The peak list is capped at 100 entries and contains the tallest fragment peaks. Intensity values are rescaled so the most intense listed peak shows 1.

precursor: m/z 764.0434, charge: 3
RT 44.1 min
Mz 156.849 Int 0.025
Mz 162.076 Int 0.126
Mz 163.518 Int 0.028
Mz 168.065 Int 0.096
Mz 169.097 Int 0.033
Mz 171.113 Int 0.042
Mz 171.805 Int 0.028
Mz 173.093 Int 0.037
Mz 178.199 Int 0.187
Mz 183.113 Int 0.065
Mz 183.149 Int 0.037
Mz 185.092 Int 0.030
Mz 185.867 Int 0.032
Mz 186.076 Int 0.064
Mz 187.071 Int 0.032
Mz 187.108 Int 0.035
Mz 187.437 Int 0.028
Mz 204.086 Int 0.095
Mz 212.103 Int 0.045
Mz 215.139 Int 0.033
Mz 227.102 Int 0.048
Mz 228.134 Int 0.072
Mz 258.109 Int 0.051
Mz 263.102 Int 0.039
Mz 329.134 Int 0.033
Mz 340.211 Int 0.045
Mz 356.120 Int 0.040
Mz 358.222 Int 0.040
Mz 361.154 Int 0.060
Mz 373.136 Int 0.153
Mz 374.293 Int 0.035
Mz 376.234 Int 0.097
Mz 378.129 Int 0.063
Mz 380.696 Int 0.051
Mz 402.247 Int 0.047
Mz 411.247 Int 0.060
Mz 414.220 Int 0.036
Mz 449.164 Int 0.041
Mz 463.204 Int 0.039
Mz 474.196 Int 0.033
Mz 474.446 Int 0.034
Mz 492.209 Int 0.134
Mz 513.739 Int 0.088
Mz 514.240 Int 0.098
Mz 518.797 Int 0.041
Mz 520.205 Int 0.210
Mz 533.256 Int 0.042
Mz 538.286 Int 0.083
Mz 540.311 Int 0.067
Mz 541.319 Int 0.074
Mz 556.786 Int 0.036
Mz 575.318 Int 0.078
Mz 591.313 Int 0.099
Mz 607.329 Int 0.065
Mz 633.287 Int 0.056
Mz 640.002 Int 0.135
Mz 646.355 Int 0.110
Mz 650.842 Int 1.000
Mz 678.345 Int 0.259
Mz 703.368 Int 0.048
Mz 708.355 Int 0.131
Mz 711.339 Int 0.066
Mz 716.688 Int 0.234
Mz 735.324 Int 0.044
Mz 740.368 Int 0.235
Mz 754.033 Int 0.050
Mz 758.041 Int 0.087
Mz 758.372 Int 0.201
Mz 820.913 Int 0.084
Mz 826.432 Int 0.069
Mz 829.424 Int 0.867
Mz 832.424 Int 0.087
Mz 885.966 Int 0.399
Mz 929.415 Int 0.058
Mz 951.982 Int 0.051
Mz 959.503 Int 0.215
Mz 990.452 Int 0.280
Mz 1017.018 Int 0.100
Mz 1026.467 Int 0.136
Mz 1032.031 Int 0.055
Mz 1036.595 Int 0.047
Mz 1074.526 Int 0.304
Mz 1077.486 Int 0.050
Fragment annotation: y_12²⁺ at 650.842, y_15²⁺ at 829.424, y_16²⁺ at 885.966, y_19²⁺ at 1074.526, b_9 at 990.452, y_18³⁺ at 678.345, y_20³⁺ at 740.368, y_19³⁺ at 716.688, y_17²⁺ at 959.503, b_5 at 520.205, p-NH3³⁺ at 758.372, b_4 at 373.136, a_5 at 492.209, y_13²⁺ at 708.355, y_18²⁺ at 1017.018, y_8 at 832.424, p-H2O³⁺ at 758.041, y_15-NH3²⁺ at 820.913, y_3-H2O at 228.134, y_11²⁺ at 607.329, DDF internal at 378.129, b_6 at 633.287, b_3 at 258.109, b_10 at 1077.486, PE internal at 227.102, y_4 at 402.247, y_2-H2O at 171.113, ADDF internal at 449.164, DF internal at 263.102, AD internal at 187.071, SP internal at 185.092
Peptide: AADDFIKNDSPQRFGPERGLG
How sure: 99%
PTMs: none
Chemical formula: C99H152N30O33
Calculated monoisotopic mass: 2289.1138 Da
Share of listed intensity explained: 64%
From protein: Uncharacterized protein (LOC112290548, A9RZH1)
Taxon: Physcomitrium patens
Neutral mass: 2289.108 Da

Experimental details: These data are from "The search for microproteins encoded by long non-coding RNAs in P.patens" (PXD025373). The sample was taken from Physcomitrium patens. Conditions of this sample: material: gametophore; extract: endogenous peptides. The samples were not digested with a protease. The spectra come from Q Exactive HF, and fragmentation was by HCD.